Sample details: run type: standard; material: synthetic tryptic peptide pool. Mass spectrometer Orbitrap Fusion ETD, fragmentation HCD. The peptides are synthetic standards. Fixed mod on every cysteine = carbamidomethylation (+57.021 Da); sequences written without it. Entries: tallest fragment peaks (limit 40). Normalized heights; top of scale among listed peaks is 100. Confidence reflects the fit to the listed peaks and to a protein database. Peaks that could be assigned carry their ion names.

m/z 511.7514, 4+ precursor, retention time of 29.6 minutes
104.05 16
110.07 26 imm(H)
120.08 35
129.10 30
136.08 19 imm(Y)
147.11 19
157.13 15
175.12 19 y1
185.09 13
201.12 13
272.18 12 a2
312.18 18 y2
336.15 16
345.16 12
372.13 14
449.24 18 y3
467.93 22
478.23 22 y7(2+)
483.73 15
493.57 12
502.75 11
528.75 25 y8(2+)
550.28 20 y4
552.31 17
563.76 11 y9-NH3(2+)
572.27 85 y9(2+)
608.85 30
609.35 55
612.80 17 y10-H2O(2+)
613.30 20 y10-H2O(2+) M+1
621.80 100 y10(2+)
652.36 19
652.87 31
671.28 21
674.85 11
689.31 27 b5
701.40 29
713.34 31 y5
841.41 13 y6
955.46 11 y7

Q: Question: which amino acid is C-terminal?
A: That is arginine (R).

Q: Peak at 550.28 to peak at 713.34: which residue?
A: Taking the difference yields 163.06, in agreement with tyrosine (Y), residue mass 163.06.

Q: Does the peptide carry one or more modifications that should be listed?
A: None to report.

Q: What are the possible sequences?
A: WICQTIVSTNQYTHHR
Match probability: 0.99

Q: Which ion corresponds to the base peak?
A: m/z 621.80 is assigned as y10(2+), that is, the last 10 residues (VSTNQYTHHR), charge 2+.

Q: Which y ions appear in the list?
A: y1, y2, y3, y4, y5, y6, y7, y8, y9 and y10.

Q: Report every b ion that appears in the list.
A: b5.